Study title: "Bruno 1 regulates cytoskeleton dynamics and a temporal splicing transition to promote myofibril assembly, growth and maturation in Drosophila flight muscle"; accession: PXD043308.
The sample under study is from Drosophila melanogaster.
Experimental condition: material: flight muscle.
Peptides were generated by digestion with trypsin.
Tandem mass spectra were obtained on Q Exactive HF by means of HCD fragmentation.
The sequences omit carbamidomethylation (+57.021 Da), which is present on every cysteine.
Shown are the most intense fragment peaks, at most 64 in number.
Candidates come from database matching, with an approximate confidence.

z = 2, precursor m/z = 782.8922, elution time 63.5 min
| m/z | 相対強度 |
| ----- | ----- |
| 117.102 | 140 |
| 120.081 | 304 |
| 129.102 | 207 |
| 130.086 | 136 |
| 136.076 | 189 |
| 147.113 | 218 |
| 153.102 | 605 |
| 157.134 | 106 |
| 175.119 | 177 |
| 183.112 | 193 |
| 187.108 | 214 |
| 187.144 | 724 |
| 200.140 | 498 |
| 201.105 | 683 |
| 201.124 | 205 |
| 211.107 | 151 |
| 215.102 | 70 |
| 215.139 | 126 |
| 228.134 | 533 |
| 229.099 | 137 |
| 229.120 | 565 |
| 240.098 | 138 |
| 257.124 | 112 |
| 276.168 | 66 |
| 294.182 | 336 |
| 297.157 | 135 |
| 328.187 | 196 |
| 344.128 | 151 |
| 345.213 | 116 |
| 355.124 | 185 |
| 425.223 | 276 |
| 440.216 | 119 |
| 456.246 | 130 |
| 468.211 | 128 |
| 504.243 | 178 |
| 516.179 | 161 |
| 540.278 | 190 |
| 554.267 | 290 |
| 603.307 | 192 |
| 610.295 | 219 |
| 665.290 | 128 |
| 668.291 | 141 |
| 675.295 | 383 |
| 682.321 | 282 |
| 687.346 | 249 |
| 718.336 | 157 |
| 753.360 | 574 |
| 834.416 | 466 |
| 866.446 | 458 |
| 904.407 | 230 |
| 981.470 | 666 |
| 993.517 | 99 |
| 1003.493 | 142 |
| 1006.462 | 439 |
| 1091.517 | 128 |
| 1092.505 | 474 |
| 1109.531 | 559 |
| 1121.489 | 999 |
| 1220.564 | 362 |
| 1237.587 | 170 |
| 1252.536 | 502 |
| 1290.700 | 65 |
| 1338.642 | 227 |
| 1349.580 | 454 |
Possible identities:
* LDVQQDLAQEMFK | 0.99
PTMs: none | Mass error: +6.1 ppm | Intensity explained: 39% | Backbone bonds with an ion: 11 of 12 | Source protein: Large ribosomal subunit protein mL39 (mRpL39, Q9VUJ0) | Residues: 210-222 | Organism: Drosophila melanogaster | Precursor neutral mass: 1563.770 Da | Residues whose order the peaks leave open: L1-D2
Explained peaks: {"147.113": "y(1)", "294.182": "y(2)", "425.223": "y(3)", "554.267": "y(4)", "682.321": "y(5)", "753.360": "y(6)", "866.446": "y(7)", "981.470": "y(8)", "1109.531": "y(9)", "1237.587": "y(10)", "229.120": "b(2)", "328.187": "b(3)", "456.246": "b(4)", "129.102": "y(1)-H2O", "130.086": "y(1)-NH3", "665.290": "y(5)-NH3", "1091.517": "y(9)-H2O", "1092.505": "y(9)-NH3", "1220.564": "y(10)-NH3", "610.295": "y(10)-H2O^2+", "211.107": "b(2)-H2O", "201.124": "a(2)", "120.081": "imm F"}